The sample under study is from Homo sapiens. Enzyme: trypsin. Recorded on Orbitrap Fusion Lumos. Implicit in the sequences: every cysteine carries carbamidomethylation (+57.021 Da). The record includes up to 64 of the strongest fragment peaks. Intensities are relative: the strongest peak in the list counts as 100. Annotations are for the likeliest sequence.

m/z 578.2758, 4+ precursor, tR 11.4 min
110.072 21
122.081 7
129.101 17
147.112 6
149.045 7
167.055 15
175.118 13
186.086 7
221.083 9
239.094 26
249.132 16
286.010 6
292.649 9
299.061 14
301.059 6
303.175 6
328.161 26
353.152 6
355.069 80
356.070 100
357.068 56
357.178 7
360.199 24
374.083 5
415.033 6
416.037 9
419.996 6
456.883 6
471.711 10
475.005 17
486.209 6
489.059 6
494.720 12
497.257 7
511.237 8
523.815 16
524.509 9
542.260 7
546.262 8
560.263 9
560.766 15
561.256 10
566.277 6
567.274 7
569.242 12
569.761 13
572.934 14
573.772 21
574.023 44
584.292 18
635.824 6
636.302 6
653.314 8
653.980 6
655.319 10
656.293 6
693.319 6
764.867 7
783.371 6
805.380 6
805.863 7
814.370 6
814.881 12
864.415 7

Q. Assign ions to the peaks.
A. 175.118 y1 | 303.175 y3 | 360.199 y4 | 497.257 y5 | 249.132 y5(2+) | 584.292 y6 | 292.649 y6(2+) | 635.824 y12(2+) | 864.415 y16(2+) | 653.314 y18(3+) | 546.262 y20(4+) | 353.152 b4 | 783.371 b8 | 656.293 b12(2+) | 814.370 b15(2+) | 566.277 y6-H2O | 567.274 y6-NH3 | 805.380 y15-NH3(2+) | 569.242 b11-H2O(2+) | 805.863 b15-NH3(2+) | 573.772 p-H2O(4+) | 574.023 p-NH3(4+) | 186.086 internal GGA | 357.178 internal VEQ | 110.072 Imm-H

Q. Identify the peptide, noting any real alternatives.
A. {"AGSHTETVEQDRSQTVSHGGAR": "high"}